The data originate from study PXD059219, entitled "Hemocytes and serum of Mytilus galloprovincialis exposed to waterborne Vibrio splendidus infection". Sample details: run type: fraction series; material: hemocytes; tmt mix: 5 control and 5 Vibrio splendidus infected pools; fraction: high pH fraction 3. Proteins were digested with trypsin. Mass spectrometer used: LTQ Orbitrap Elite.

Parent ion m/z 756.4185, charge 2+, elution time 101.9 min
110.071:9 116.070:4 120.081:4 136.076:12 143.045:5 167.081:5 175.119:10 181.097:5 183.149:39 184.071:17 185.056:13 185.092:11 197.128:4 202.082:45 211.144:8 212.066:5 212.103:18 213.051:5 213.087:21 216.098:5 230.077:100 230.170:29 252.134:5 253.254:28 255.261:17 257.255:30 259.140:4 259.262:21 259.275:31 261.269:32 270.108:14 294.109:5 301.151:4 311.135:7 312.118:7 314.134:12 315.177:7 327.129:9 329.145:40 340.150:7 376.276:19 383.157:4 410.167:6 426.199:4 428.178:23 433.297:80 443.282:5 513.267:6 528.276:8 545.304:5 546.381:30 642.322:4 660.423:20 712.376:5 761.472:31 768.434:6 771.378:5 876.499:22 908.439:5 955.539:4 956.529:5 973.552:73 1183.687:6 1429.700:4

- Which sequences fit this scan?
  * NDVPIPDTNIGK(+229.16) (prob. 99%)

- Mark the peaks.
  183.149 int(PI-CO), 185.092 int(PD-CO), 197.128 int(VP), 202.082 a2, 211.144 int(PI), 212.066 b2-H2O, 213.051 b2-NH3, 213.087 int(PD), 216.098 int(TN), 230.077 b2, 230.170 whole tag, 301.151 a3, 311.135 b3-H2O, 312.118 b3-NH3, 314.134 int(PDT), 329.145 b3, 376.276 y1, 426.199 b4, 428.178 int(PDTN), 433.297 y2, 546.381 y3, 660.423 y4, 761.472 y5, 876.499 y6, 955.539 y7-H2O, 956.529 y7-NH3, 973.552 y7, 1183.687 y9

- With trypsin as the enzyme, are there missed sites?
  Zero missed sites.

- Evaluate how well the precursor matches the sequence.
  theoretical_mz=756.4170; error=+2.0 ppm.

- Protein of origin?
  Heat shock 70kDa protein 4 (MGAL_10B001456, A0A8B6HQH7), residues 450 to 461.

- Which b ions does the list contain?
  b2, b3 and b4.